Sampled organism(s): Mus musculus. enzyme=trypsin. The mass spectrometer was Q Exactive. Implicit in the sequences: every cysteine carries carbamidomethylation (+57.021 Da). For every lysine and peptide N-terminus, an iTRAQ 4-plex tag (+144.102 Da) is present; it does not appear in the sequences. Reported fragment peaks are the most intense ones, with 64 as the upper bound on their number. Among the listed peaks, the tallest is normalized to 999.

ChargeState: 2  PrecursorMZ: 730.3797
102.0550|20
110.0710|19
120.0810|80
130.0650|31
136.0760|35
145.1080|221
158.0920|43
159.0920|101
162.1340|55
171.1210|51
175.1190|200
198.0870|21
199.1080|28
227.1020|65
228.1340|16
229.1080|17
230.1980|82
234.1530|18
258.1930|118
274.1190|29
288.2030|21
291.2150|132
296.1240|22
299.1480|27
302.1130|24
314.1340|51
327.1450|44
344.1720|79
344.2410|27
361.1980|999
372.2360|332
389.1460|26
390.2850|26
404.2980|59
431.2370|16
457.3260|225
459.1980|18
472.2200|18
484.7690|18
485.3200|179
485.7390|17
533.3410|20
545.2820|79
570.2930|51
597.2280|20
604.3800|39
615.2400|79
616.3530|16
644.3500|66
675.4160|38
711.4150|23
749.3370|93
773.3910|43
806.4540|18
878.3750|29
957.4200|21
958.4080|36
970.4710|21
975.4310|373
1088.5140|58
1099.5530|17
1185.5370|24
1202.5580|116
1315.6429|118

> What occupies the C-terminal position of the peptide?
That is arginine (R).

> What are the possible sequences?
LNLPESWDWR
Chance of being right: 99%

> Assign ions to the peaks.
mz,ion
175.1190,y1
361.1980,y2
749.3370,y5
878.3750,y6
975.4310,y7
1088.5140,y8
1202.5580,y9
258.1930,b1
372.2360,b2
485.3200,b3
711.4150,b5
1099.5530,b8
158.0920,y1-NH3
344.1720,y2-NH3
459.1980,y3-NH3
957.4200,y7-H2O
958.4080,y7-NH3
1185.5370,y9-NH3
230.1980,a1
344.2410,a2
457.3260,a3
199.1080,internal-PE-CO
227.1020,internal-PE
228.1340,internal-NL
274.1190,internal-SW
296.1240,internal-PES-H2O
302.1130,internal-WD
314.1340,internal-PES
389.1460,internal-SWD
615.2400,internal-PESWD
102.0550,imm(E)
159.0920,imm(W)
145.1080,cleaved tag

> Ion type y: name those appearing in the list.
y1, y2, y5, y6, y7, y8 and y9.

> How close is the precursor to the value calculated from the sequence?
Using the theoretical m/z of 730.3762, one obtains an error of +4.9 ppm.